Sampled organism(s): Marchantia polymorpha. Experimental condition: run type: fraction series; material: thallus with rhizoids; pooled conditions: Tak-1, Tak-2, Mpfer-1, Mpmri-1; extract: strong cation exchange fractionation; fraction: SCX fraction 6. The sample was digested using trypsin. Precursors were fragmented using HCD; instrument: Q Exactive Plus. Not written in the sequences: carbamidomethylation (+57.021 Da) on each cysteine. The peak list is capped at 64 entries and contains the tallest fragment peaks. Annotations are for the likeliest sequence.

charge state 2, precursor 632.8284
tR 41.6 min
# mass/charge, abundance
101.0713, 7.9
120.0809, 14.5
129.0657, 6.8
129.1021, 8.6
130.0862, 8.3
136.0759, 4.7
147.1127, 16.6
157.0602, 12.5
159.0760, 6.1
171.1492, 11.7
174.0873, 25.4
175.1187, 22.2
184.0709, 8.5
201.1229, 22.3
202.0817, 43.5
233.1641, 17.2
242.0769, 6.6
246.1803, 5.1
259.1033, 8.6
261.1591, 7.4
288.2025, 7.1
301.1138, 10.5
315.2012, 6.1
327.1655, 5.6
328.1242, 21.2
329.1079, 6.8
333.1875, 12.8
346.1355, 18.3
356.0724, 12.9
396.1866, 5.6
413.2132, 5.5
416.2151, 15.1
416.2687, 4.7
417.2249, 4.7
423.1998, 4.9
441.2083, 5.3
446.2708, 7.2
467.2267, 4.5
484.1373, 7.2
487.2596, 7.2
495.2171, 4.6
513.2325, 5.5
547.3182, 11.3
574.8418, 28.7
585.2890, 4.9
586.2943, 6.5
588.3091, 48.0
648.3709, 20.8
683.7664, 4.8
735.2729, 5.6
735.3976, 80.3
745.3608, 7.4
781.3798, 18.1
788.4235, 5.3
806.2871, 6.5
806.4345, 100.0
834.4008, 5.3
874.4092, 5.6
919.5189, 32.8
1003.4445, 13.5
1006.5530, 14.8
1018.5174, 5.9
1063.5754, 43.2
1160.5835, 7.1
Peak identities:
175.1187	y1
333.1875	y3
446.2708	y4
547.3182	y5
648.3709	y6
735.3976	y7
806.4345	y8
919.5189	y9
1006.5530	y10
1063.5754	y11
202.0817	b2
259.1033	b3
346.1355	b4
788.4235	y8-H2O
184.0709	b2-H2O
242.0769	b3-NH3
328.1242	b4-H2O
329.1079	b4-NH3
441.2083	b5-H2O
513.2325	b6-NH3
174.0873	a2
159.0760	int(AS)
201.1229	int(SL)
Best match: NSGSLASTTLGTR (very strong)
Modified residues: none | Error: +0.3 ppm | Intensity explained: 57% | Bond coverage: 10 of 12 | Protein: Ig-like domain-containing protein (MARPO_0023s0068, A0A2R6XCJ3) | Location: 191-203 | Organism: Marchantia polymorpha | Stretches of unproven order: N1-S2, G11-T12